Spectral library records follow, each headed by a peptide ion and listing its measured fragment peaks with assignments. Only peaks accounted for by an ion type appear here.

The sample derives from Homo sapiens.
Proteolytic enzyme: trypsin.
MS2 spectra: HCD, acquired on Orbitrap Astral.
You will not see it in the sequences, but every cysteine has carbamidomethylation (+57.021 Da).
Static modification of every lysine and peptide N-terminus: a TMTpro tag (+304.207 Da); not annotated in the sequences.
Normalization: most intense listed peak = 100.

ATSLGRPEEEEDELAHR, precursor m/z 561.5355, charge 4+
110.071 36 imm H
156.593 14 y2^2
175.118 59 y1
192.110 13 y3^2
209.103 17 int(AH)
227.101 19 int(PE)
295.151 14 y2-NH3
304.169 16 y5-H2O^2
312.177 33 y2
376.253 13 b1
383.214 98 y3
445.774 21 b6^2
459.289 14 b2-H2O
477.301 14 b2
496.299 62 y4
558.817 11 b8^2
564.328 28 b3
607.330 15 y5-H2O
623.337 58 b9^2
625.341 37 y5
687.858 95 b10^2
740.367 40 y6
752.383 32 b11^2
783.856 26 y13^2
800.895 14 b12-H2O^2
809.896 100 b12^2
874.416 70 b13^2
How sure: very strong, 99%

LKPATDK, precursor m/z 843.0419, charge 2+
305.215 19 tag ion
390.303 11 a1
418.299 38 b1
451.318 57 y1
667.393 19 y3
817.468 35 y5-H2O
822.601 10 a2
835.484 100 y5
850.601 74 b2
1018.690 11 b4
1234.759 46 b6
How sure: strong, 90%